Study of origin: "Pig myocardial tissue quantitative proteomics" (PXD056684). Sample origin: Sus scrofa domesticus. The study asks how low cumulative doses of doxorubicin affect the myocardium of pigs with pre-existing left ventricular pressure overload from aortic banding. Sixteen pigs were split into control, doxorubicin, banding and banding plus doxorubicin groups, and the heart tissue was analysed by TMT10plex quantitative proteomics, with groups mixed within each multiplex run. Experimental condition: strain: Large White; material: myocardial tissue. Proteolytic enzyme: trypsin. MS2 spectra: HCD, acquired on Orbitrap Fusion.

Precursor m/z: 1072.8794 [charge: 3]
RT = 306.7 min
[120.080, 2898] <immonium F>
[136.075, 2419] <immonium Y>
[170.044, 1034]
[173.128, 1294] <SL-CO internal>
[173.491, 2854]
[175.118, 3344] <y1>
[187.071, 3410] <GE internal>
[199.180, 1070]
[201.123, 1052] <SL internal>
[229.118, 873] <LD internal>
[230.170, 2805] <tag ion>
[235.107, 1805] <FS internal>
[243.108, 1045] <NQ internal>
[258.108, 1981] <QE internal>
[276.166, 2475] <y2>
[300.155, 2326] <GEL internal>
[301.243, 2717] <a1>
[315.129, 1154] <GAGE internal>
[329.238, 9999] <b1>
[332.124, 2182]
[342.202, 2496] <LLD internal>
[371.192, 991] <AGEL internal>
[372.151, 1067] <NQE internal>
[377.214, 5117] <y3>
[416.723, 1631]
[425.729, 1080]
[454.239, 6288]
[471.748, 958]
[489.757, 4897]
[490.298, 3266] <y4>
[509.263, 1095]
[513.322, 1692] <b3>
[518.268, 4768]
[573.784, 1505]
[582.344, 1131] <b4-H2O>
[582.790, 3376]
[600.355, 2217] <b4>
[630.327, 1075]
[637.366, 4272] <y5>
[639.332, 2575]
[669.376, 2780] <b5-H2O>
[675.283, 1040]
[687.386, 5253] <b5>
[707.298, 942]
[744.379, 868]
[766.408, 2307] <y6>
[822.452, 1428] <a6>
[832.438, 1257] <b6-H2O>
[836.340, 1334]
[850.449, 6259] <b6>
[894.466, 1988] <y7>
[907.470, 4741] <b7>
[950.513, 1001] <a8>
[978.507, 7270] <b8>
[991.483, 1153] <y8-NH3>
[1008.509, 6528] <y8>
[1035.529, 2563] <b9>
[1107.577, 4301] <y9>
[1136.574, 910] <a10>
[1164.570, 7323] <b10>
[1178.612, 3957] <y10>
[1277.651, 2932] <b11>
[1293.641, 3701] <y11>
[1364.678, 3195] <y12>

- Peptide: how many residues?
  It has 28 residues.

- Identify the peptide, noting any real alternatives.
  [TMT6plex]-VPSSSYGAGELLDFSLADAVNQEFLTTR (almost certain)

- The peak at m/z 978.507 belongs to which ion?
  That peak, m/z 978.507, is b8: the first 8 residues (VPSSSYGA), charge 1+.

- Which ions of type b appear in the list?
  b1, b3, b4, b5, b6, b7, b8, b9, b10 and b11.